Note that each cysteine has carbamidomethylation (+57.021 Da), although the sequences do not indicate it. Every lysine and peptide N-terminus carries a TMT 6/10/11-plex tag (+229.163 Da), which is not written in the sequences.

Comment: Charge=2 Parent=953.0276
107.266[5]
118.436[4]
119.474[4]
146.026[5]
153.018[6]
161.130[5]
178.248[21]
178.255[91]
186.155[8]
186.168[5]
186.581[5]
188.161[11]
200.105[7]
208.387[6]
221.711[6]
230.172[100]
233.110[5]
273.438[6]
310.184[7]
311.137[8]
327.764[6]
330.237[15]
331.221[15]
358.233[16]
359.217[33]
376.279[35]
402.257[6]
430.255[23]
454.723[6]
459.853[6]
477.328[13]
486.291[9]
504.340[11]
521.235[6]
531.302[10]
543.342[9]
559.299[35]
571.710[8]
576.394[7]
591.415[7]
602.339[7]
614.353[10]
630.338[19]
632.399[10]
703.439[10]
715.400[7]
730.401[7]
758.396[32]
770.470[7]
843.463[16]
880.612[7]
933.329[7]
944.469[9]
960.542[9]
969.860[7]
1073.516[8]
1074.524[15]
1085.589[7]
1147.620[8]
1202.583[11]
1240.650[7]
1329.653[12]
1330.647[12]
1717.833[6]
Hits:
- QQQTQLEEDVTK - 99%
Modified residues: only the fixed ones | Molecular formula: C75[13C]8H139N19[15N]2O29 | Theoretical neutral mass: 1904.0257 Da | Error: +7.9 ppm | Species: Desulfitobacterium hafniense | Neutral mass: 1904.041 Da
Peaks accounted for: cleaved tag (230.172); y1 (376.279); b1 (358.233); b5 (843.463); a1 (330.237); y2 (477.328); b9 M+1 (1330.647); b9 (1329.653); b3 (614.353); b2 (486.291); b7 (1085.589); y3 (576.394); b4 (715.400)

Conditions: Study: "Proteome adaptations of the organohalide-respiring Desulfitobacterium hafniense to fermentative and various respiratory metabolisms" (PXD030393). Source organism: Desulfitobacterium hafniense DCB-2. Recorded for this sample: strain: DCB-2; material: cells; extract: OFF-Gel peptide fraction; fraction: 01. Digest: trypsin. For these measurements the instrument was Orbitrap Fusion Lumos and fragmentation was done by HCD.